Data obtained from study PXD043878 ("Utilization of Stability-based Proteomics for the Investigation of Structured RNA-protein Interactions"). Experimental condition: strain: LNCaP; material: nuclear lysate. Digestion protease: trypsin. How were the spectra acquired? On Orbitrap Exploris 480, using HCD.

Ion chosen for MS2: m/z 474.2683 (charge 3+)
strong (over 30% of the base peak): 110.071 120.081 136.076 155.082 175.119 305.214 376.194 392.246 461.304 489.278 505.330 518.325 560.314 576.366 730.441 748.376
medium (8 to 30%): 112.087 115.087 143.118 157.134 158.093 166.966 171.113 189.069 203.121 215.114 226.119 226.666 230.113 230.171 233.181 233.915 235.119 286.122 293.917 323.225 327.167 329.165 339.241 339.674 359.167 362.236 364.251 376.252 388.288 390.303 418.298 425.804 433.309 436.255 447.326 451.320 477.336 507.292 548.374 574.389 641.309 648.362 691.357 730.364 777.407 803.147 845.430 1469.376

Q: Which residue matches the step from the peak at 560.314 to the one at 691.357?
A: That is a gap of 131.043, so it matches methionine (M) (residue mass 131.040).

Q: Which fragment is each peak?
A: immonium R-17 (112.087) | internal LG-28 (143.118) | internal PG (155.082) | y1-17 (158.093) | internal LG (171.113) | y1 (175.119) | internal GM (189.069) | y2-17 (215.114) | internal APG (226.119) | internal PGM (286.122) | whole tag (305.214) | y4-17 (359.167) | a1 (364.251) | y4 (376.194) | b1 (392.246) | a2 (477.336) | y5 (489.278) | b2 (505.330) | a3 (548.374) | y6 (560.314) | b3 (576.366) | y7 (691.357) | y8-18 (730.364) | b5 (730.441) | y8 (748.376) | y9 (845.430)

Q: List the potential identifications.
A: {"[TMTpro]-SLAPGMALGSGR": "99%"}

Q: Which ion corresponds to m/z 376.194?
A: Peak m/z 376.194 -> y4: the last 4 residues (GSGR), charge 1+.

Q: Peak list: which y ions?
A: y1, y4, y5, y6, y7, y8 and y9.